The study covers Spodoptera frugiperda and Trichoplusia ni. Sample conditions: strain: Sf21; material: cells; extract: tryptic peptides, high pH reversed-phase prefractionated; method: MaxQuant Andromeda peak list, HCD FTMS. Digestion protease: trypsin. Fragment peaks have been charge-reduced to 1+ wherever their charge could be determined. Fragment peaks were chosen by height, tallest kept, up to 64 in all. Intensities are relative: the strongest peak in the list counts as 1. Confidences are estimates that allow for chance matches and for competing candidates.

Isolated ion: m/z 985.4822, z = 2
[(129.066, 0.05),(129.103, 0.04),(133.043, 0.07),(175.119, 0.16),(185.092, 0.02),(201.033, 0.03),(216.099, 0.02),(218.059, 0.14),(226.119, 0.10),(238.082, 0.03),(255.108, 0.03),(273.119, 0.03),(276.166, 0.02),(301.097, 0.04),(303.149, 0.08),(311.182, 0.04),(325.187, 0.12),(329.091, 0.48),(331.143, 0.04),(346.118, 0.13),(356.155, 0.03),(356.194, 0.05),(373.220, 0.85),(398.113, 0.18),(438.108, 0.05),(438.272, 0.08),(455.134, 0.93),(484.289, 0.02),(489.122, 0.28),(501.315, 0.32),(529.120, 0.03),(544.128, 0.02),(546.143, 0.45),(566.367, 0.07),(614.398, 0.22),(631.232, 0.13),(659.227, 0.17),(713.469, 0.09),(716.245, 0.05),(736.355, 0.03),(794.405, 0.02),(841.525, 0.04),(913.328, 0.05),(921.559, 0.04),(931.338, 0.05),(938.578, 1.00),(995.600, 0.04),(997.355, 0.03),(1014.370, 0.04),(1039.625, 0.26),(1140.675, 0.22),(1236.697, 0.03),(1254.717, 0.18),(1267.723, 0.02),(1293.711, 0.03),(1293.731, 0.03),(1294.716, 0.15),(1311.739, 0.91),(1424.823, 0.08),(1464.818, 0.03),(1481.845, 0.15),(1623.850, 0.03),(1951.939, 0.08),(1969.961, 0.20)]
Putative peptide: C(+57.02)GQ(-17.03)C(+57.02)GIGNTTPQVLKPTR
Estimated confidence: 0.75
Alternative assignments: something unlisted, 0.25
Fragment matches:
- 175.119: y1 +R
- 276.166: y2 +T
- 373.220: y3 +P
- 501.315: y4 +K
- 614.398: y5 +L
- 713.469: y6 +V
- 841.525: y7 +Q
- 938.578: y8 +P
- 1039.625: y9 +T
- 1140.675: y10 +T
- 1254.717: y11 +N
- 1311.739: y12 +G
- 1424.823: y13 +I
- 1481.845: y14 +G
- 218.059: b2 +C(+57.02)G
- 329.091: b3 +Q(-17.03)
- 489.122: b4 +C(+57.02)
- 546.143: b5 +G
- 659.227: b6 +I
- 716.245: b7 +G
- 931.338: b9 +NT
- 356.194: y3-NH3
- 484.289: y4-NH3
- 921.559: y8-NH3
- 1236.697: y11-H2O
- 1293.731: y12-H2O
- 1294.716: y12-NH3
- 1464.818: y14-NH3
- 1623.850: y15-H2O
- 529.120: b5-NH3
- 913.328: b9-H2O
- 1014.370: b10-H2O
- 133.043: a1
- 301.097: a3
- 631.232: a6
- 1969.961: prec
- 216.099: internal-NT
- 226.119: internal-PQ
- 255.108: internal-GNT-H2O
- 273.119: internal-GNT
- 325.187: internal-PQV
- 331.143: internal-C(+57.02)GI
- 438.272: internal-PQVL
- 566.367: internal-PQVLK